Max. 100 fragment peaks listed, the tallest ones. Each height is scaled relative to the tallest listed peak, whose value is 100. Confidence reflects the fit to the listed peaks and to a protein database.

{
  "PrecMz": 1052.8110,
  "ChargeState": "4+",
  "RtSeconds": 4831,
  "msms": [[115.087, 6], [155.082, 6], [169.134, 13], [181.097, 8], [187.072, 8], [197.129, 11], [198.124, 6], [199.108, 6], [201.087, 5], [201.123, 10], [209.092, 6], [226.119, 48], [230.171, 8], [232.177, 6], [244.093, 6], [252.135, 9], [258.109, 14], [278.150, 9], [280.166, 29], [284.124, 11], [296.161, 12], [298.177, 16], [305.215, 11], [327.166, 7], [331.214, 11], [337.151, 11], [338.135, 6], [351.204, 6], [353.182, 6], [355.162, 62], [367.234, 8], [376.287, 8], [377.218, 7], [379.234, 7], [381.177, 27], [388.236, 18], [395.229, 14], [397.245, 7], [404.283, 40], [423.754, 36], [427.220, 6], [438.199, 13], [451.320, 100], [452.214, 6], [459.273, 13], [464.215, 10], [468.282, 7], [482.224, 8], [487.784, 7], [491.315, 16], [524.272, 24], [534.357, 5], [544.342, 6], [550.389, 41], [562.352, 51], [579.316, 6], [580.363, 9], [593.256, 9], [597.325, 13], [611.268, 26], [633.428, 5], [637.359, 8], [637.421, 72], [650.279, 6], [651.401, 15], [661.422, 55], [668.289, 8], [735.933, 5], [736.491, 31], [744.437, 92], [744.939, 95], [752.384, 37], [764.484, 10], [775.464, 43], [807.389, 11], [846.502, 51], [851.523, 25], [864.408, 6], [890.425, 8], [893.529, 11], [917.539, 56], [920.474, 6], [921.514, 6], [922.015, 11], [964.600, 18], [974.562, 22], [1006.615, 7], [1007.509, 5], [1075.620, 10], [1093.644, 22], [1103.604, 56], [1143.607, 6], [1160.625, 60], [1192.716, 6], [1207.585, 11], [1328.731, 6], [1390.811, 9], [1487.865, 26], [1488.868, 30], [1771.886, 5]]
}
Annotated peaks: 451.320 [y1], 550.389 [y2], 637.421 [y3], 736.491 [y4], 851.523 [y5], 964.600 [y6], 1093.644 [y7], 1192.716 [y8], 1390.811 [y10], 1487.865 [y11], 744.437 [y11²⁺], 921.514 [y14²⁺], 404.283 [b1], 491.315 [b2], 562.352 [b3], 661.422 [b4], 775.464 [b5], 846.502 [b6], 917.539 [b7], 974.562 [b8], 1103.604 [b9], 1160.625 [b10], 544.342 [b3-H2O], 1143.607 [b10-NH3], 376.287 [a1], 534.357 [a3], 633.428 [a4], 155.082 [internal GP], 169.134 [internal PV-CO], 181.097 [internal PT-H2O], 187.072 [internal GE], 197.129 [internal PV], 198.124 [internal PQ-CO], 199.108 [internal PT], 201.087 [internal AE], 201.123 [internal VT], 226.119 [internal PQ], 244.093 [internal GEG], 252.135 [internal GPP], 258.109 [internal QE], 278.150 [internal PPT-H2O], 280.166 [internal PVT-H2O], 284.124 [internal EGP], 296.161 [internal PPT], 298.177 [internal PVT], 337.151 [internal EPQ-H2O], 355.162 [internal EPQ], 381.177 [internal EGPP], 395.229 [internal PPTV], 397.245 [internal PVTV], 427.220 [internal TEPV], 452.214 [internal PQEP], 468.282 [internal PVTVA], 482.224 [internal PPGET], 524.272 [internal PPTVE], 597.325 [internal PVTVAE], 611.268 [internal PPGETE], 637.359 [internal PPTVEL], 305.215 [tag ion], 744.939 [y11²⁺ iso1], 922.015 [y14²⁺ iso1], 1488.868 [y11 iso1]
Possible identities: {"[+304.2071]-VSAVNAAGEGPPGETEPVTVAEPQEPPTVELDVSVK[+304.2071]": "secure"}
Mods: a TMTpro tag on the N-terminus and a TMTpro tag on K36
Calculated monoisotopic mass: 4207.2033 Da
Intensity explained: 80%
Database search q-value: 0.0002
Protein match: Titin (Ttn, A2ASS6)
Location: 16865-16900
Taxon: Mus musculus
Precursor neutral mass: 4207.215 Da

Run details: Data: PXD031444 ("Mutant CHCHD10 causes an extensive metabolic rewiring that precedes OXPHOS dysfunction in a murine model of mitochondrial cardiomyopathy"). The sample comes from Mus musculus. Experimental condition: material: heart. Protein cleavage by trypsin. The fragmentation method was HCD, and the measurements were made on Orbitrap Fusion Lumos.